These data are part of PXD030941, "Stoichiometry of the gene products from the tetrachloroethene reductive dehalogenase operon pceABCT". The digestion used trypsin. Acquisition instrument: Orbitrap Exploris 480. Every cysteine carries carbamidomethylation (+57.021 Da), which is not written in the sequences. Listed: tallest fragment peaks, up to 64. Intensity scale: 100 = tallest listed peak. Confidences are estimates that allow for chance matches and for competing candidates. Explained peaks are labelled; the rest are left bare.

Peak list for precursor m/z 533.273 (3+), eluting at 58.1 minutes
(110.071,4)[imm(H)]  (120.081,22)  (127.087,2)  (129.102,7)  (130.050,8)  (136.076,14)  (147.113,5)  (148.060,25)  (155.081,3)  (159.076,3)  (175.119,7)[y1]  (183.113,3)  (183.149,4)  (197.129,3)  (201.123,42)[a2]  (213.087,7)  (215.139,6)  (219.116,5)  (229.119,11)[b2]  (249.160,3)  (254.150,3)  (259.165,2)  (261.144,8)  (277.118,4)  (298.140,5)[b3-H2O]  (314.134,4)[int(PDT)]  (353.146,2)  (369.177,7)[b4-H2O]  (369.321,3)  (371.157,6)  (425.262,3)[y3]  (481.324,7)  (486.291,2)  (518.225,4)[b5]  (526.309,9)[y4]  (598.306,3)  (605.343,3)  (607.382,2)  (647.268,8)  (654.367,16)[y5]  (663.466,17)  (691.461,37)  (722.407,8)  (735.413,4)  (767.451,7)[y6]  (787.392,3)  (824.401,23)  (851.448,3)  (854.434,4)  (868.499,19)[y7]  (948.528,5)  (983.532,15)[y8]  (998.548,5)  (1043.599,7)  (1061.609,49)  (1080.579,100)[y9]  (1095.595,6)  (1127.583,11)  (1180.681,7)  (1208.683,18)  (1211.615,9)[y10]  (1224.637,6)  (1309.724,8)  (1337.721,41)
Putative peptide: DLSAMPDTLQTHLR (prob. 99%)
Mods: none
Calculated mass: 1596.7930 Da
Bonds covered: 10 of 13
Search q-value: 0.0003
Precursor neutral mass: 1596.797 Da